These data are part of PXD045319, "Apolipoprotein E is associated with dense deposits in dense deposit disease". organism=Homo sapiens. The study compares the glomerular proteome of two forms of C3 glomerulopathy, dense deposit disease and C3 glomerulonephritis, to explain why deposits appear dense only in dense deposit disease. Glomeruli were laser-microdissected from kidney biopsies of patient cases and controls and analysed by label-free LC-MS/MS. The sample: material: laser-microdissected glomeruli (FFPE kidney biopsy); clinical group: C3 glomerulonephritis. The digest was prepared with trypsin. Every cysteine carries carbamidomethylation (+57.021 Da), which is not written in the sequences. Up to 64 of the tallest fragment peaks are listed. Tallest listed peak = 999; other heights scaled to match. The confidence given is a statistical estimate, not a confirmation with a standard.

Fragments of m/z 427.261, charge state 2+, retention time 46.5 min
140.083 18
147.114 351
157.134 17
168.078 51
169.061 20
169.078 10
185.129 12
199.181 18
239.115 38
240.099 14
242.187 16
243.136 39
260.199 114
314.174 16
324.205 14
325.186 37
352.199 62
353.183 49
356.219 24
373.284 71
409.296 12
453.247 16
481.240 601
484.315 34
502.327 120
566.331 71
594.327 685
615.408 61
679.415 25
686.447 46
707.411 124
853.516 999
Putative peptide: (pyro)-QQLQLLK
Confidence in the match: 0.80
Could also be: none
Precursor neutral mass: 852.507 Da
Fragment annotation: y1 at 147.11 | b2 at 240.10 | y2-H2O at 242.19 | y2 at 260.20 | a3 at 325.19 | b3 at 353.18 | y3 at 373.28 | a4 at 453.25 | b4 at 481.24 | y4-NH3 at 484.32 | a5 at 566.33 | b5 at 594.33 | a6 at 679.42 | b6 at 707.41 | prec at 853.52